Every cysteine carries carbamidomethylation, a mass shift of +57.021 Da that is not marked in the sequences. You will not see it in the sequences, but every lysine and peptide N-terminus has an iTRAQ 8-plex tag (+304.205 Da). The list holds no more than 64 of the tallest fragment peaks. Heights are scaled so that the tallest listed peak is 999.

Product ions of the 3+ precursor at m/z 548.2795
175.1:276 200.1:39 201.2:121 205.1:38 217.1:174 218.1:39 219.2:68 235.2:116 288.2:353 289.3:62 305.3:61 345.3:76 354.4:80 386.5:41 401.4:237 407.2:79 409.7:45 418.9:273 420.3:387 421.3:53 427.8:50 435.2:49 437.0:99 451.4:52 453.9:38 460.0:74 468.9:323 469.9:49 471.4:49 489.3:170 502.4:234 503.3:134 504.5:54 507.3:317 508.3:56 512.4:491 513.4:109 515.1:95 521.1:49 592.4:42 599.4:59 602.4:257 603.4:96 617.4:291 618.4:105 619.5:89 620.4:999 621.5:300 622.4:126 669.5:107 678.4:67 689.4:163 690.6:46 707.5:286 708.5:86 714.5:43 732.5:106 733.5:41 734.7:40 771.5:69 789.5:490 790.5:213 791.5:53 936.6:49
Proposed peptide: DSLSM[Oxidation]GDDTLLR
Est. probability: 0.99
Chemical formula: C60[13C]7H115N18[15N]O26S | Monoisotopic mass: 1641.8187 Da | Error: -1.2 ppm | Explained intensity: 75% | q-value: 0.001 | From protein: Receptor-type tyrosine-protein phosphatase N2 (Ptprn2, Q63475) | Protein positions: 290-301
Fragment annotation:
175.1	y1
201.2	y3(2+)
288.2	y2
354.4	b4(2+)
401.4	y3
420.3	b1
421.3	b1 iso1
468.9	y8(2+)
489.3	b2-H2O
502.4	y4
507.3	b2
508.3	b2 iso1
512.4	y9(2+)
592.4	a3
599.4	y5-H2O
602.4	b3-H2O
603.4	b3-H2O iso1
617.4	y5
618.4	y5 iso1
620.4	b3
621.5	b3 iso1
669.5	b10-H2O(2+)
678.4	b10(2+)
689.4	b4-H2O
690.6	b4-H2O iso1
707.5	b4
708.5	b4 iso1
732.5	y6
733.5	y6 iso1
771.5	y7-H2O
789.5	y7
790.5	y7 iso1
936.6	y8

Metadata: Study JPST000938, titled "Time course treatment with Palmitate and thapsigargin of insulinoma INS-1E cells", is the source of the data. Source species: Rattus rattus. The sample: material: INS-1E insulinoma cells; strain: INS-1E. Proteins were cut into peptides with trypsin. Fragmentation was carried out by CID, with LTQ Orbitrap Velos as the instrument. MS2 resolution: low (0.5 m/z tolerance).